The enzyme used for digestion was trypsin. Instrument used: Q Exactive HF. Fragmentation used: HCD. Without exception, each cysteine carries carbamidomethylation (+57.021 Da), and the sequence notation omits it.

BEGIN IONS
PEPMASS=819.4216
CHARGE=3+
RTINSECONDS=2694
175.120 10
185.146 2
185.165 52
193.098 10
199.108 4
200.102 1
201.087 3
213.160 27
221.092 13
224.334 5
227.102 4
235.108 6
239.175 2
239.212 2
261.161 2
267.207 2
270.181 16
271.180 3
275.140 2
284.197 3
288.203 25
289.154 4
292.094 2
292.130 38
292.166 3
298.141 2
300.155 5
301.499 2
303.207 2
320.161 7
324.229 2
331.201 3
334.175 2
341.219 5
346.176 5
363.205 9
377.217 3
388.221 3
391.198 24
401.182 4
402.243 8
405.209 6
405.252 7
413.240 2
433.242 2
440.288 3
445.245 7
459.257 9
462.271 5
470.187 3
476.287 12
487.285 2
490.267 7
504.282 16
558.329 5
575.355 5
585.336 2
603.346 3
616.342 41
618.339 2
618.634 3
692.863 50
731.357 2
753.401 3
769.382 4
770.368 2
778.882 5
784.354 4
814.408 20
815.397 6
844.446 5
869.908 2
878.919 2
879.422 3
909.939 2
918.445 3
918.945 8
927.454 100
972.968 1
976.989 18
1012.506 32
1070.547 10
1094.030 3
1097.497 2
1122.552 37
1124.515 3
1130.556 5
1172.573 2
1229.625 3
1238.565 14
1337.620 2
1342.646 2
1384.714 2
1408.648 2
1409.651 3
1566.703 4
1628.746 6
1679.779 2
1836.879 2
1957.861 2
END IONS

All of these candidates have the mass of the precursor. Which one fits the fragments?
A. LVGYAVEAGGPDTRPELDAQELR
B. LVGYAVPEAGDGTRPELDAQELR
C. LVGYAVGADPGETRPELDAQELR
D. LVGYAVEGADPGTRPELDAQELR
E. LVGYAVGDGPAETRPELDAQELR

B; LVGYAVPEAGDGTRPELDAQELR.

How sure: almost certain
Peak assignments:
175.120  y1
288.203  y2
616.342  y5
731.357  y6
844.446  y7
1070.547  y9
1384.714  y12
692.863  y12²⁺
778.882  y14²⁺
814.408  y15²⁺
878.919  y16²⁺
927.454  y17²⁺
976.989  y18²⁺
1012.506  y19²⁺
1094.030  y20²⁺
1122.552  y21²⁺
213.160  b2
270.181  b3
433.242  b4
504.282  b5
603.346  b6
271.180  y2-NH3
770.368  y14-NH3²⁺
869.908  y16-H2O²⁺
1836.879  y17-NH3
918.445  y17-H2O²⁺
918.945  y17-NH3²⁺
585.336  b6-H2O
185.165  a2
405.252  a4
476.287  a5
575.355  a6
193.098  internal GY-CO
199.108  internal PE-CO
200.102  internal AQ
201.087  internal EA
221.092  internal GY
227.102  internal PE
235.108  internal YA
292.130  internal GYA
298.141  internal PEA
300.155  internal LDA
320.161  internal VGY
334.175  internal YAV
391.198  internal VGYA
470.187  internal PEAGD
879.422  y16²⁺ iso1